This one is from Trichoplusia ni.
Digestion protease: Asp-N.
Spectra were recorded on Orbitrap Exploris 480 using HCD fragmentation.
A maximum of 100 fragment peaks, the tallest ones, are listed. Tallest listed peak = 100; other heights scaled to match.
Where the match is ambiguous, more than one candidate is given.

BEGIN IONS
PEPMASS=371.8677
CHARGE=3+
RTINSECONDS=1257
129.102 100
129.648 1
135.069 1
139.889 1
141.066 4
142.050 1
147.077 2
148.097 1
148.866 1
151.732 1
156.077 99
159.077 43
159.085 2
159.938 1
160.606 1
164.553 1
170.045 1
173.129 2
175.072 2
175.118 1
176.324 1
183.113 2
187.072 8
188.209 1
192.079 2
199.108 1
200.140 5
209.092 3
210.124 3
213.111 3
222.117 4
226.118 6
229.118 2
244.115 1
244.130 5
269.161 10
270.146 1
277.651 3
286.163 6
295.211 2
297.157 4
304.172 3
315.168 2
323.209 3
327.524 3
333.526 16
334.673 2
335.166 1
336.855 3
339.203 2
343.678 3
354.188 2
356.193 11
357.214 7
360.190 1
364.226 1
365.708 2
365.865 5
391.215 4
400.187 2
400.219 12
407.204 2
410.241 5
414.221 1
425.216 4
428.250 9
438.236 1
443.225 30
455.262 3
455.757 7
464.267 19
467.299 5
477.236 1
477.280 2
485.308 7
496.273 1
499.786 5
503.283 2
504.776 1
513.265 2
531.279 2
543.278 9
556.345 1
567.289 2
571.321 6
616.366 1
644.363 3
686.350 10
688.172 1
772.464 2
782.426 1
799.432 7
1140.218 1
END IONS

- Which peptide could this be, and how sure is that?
  DAKLDKSSIH - very high, 99%

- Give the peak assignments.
  147.08: internal SS-CO | 156.08: y1 | 159.08: a2 | 175.07: internal SS | 187.07: b2 | 200.14: internal AK | 213.11: y4-H2O++ | 222.12: y4++ | 229.12: internal LD | 244.13: internal DK | 269.16: y2 | 277.65: y5-NH3++ | 286.16: y5++ | 297.16: b3-H2O | 315.17: b3 | 333.53: y9+++ | 334.67: y6-H2O++ | 335.17: y6-NH3++ | 343.68: y6++ | 356.19: y3 | 357.21: internal KLD | 365.87: precursor-H2O+++ | 391.22: y7-H2O++ | 400.22: y7++ | 410.24: b4-H2O | 414.22: b8-H2O++ | 425.22: y4-H2O | 428.25: b4 | 443.23: y4 | 455.26: y8-H2O++ | 455.76: y8-NH3++ | 464.27: y8++ | 485.31: internal KLDK | 499.79: y9++ | 543.28: b5 | 571.32: y5 | 686.35: y6 | 799.43: y7